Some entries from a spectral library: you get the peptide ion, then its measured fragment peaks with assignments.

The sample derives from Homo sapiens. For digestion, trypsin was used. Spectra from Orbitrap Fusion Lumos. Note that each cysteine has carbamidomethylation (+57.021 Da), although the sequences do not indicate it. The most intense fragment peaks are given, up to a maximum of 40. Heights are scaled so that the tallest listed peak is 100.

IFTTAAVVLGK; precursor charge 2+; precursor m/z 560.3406
* 110.071 -> 19.3
* 120.080 -> 88.4 (immonium F)
* 129.102 -> 30.9 (y1-H2O+)
* 136.075 -> 17.3
* 147.112 -> 14.4 (y1+)
* 175.118 -> 27.8
* 178.193 -> 20.0
* 183.149 -> 99.5
* 187.143 -> 57.1
* 201.123 -> 27.5
* 211.143 -> 31.1
* 215.138 -> 14.4
* 223.154 -> 21.4
* 233.164 -> 60.1 (a2+)
* 244.128 -> 21.4 (int. TAA)
* 261.158 -> 21.8 (b2+)
* 276.166 -> 15.1
* 296.197 -> 12.8
* 340.187 -> 13.4
* 416.288 -> 11.9 (y4+)
* 421.257 -> 12.4 (y9-H2O++)
* 496.252 -> 19.1
* 518.266 -> 35.5
* 527.354 -> 25.1
* 558.315 -> 23.2
* 609.341 -> 12.2
* 633.293 -> 25.3
* 657.420 -> 16.8 (y7+)
* 728.414 -> 14.6
* 756.408 -> 16.3
* 758.476 -> 17.4 (y8+)
* 780.361 -> 37.6
* 859.521 -> 61.3 (y9+)
* 870.514 -> 50.7
* 871.432 -> 37.2
* 891.388 -> 16.5
* 904.454 -> 50.0
* 909.403 -> 100.0
* 1006.592 -> 16.0 (y10+)
* 1022.484 -> 26.2
Match probability: 0.99